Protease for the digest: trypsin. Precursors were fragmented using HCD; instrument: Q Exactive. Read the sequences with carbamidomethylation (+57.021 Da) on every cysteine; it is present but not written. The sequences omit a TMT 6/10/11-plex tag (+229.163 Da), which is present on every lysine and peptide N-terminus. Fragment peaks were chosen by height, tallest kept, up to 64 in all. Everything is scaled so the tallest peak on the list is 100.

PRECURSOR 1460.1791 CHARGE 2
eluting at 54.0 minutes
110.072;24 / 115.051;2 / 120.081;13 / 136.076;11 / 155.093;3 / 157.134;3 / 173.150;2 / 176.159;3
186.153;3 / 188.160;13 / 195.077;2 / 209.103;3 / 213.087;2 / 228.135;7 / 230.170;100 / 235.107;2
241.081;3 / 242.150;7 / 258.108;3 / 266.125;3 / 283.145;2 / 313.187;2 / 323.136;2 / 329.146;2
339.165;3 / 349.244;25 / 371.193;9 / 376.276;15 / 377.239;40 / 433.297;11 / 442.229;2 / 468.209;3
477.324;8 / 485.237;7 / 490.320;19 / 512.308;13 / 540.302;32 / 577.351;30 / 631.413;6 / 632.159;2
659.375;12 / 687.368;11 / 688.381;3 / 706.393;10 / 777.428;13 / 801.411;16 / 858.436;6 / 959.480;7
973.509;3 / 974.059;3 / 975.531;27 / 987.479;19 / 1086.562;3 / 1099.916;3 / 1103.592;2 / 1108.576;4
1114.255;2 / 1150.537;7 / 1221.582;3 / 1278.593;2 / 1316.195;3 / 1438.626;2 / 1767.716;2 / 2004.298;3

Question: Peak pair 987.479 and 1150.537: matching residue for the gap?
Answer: Difference 163.058, in line with tyrosine (Y) (residue mass 163.063).

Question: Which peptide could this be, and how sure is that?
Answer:
  FYFNGEYAGFDEM[+15.9949]QPTAESGGK (secure, 99%)

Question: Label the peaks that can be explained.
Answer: 230.170 -> tag ion, 377.239 -> b1, 540.302 -> b2, 577.351 -> y4, 975.531 -> y8, 349.244 -> a1, 987.479 -> b6, 490.320 -> y3, 801.411 -> b4, 376.276 -> y1, 777.428 -> y6, 120.081 -> immonium F, 512.308 -> a2, 659.375 -> a3, 433.297 -> y2, 136.076 -> immonium Y, 687.368 -> b3, 706.393 -> y5, 1150.537 -> b7, 959.480 -> a6, 858.436 -> b5, 688.381 -> y5-H2O, 1221.582 -> b8, 1086.562 -> y9-NH3, 1278.593 -> b9, 235.107 -> internal YA, 1103.592 -> y9, 115.051 -> internal GG

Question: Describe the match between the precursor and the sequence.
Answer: The theoretical value, m/z 1460.1810, yields a relative error of -1.3 ppm.

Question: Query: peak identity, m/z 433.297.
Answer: m/z 433.297 is assigned as y2, that is, the last 2 residues (GK), charge 1+.